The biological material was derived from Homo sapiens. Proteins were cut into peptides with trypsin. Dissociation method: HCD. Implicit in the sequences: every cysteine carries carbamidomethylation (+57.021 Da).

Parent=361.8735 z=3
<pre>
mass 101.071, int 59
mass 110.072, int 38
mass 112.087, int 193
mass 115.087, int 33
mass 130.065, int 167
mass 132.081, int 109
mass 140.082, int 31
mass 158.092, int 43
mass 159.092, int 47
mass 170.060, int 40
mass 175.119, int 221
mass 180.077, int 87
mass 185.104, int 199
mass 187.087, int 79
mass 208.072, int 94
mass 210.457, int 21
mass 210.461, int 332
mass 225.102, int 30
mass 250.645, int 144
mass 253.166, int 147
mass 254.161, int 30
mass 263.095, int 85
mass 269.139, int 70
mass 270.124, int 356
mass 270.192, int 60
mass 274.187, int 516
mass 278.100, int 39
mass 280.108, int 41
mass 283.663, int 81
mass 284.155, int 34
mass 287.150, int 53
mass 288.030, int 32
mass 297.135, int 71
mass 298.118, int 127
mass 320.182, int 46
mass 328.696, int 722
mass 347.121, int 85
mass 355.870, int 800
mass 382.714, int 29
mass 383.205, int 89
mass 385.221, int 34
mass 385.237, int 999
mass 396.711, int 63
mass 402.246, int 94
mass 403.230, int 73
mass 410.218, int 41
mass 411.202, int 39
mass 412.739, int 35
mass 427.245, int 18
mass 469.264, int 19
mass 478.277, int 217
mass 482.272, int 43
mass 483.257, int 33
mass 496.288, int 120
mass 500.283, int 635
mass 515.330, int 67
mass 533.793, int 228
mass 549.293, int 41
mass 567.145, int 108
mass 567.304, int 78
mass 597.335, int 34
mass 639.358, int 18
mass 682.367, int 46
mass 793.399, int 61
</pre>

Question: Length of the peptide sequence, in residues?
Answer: The peptide has 8 residues.

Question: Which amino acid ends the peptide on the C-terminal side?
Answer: That is arginine (R).

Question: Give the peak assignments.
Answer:
ion	m/z
y1 +R	175.119
y2 +V	274.187
y3 +E	403.230
y4 +P	500.283
y4^2	250.645
y5^2 +R	328.696
y6^2 +L	385.237
y7^2 +W	478.277
y1-NH3	158.092
y3-H2O	385.221
y4-H2O	482.272
y4-NH3	483.257
y5-NH3	639.358
y5-NH3^2	320.182
b2-H2O	297.135
b2-NH3	298.118
b3-H2O	410.218
b3-NH3	411.202
b4-NH3	567.304
b4-H2O^2	283.663
b4-NH3^2	284.155
b6-NH3	793.399
b6-H2O^2	396.711
a1	101.071
a2	287.150
precursor-H2O^3	355.870
int RP	254.161
int LR	270.192
int RPE	383.205
int LRPE	496.288
immonium R-NH3	112.087
immonium W	159.092

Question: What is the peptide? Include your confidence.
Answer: QWLRPEVR - very high

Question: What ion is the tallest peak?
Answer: The ion y6^2 accounts for m/z 385.237: the last 6 residues (LRPEVR), charge 2+.